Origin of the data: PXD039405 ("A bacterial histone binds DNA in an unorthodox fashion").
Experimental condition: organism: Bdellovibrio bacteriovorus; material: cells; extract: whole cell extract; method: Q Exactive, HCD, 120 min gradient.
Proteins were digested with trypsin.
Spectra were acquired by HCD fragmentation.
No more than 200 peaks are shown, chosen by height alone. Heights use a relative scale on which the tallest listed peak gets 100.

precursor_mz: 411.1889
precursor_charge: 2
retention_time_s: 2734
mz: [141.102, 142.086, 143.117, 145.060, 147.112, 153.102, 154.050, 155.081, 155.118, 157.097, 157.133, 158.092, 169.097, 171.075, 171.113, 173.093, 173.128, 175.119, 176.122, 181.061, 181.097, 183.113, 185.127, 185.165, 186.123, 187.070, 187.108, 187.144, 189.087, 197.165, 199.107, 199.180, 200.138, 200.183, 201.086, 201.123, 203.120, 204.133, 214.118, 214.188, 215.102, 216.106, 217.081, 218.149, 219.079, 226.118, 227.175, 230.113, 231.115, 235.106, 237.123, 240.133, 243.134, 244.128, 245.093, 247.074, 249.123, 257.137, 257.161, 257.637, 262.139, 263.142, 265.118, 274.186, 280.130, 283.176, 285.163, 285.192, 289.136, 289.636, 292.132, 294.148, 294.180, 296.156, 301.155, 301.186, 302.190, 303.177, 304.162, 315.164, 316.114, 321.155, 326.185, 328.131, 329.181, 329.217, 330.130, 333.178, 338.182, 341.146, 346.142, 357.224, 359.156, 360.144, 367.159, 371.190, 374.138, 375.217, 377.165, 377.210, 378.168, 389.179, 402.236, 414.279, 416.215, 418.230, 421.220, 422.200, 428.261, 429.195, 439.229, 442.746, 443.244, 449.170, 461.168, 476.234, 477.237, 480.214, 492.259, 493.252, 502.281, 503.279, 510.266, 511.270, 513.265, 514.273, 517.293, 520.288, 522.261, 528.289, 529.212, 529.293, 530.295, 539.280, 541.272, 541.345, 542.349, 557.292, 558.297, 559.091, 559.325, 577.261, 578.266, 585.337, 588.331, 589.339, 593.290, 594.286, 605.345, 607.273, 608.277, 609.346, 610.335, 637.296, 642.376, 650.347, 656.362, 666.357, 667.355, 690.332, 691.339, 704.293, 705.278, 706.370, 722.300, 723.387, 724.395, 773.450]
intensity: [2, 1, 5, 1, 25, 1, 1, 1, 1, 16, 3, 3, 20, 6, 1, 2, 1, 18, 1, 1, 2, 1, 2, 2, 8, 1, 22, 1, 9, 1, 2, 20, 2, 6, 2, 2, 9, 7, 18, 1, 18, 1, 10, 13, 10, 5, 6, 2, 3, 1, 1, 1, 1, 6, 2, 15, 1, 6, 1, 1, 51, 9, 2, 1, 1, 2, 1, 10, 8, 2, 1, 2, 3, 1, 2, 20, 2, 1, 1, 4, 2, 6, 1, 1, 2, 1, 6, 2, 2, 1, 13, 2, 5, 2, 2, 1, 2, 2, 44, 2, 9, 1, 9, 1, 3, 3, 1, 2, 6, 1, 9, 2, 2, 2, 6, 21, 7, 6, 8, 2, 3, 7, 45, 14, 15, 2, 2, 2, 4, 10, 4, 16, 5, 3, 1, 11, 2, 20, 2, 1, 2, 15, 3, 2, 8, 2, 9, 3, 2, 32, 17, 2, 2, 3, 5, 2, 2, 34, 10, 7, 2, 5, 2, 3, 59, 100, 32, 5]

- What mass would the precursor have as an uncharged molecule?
  Subtract 1.00728 from the m/z and multiply the result by 2: 820.363 Da.

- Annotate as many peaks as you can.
  y1: 147.112
y2: 262.139
y3: 377.165
y4: 476.234
y5: 607.273
y6: 722.300
b2: 215.102
b3: 346.142
y2-H2O: 244.128
y3-H2O: 359.156
y6-H2O: 704.293
y6-NH3: 705.278
b3-H2O: 328.131
a2: 187.108
internal VDD: 330.130
internal DMVD: 461.168
b2+i: 216.106
y2+i: 263.142
y3+i: 378.168
y4+i: 477.237
y5+i: 608.277

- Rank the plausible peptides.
  - VDMVDDK [99%]
Likely also present: VGGVATYR (2+), giving b2 157.097, y1 175.119, b3 214.118, y2 338.182, y3 439.229, y4 510.266, y6 666.357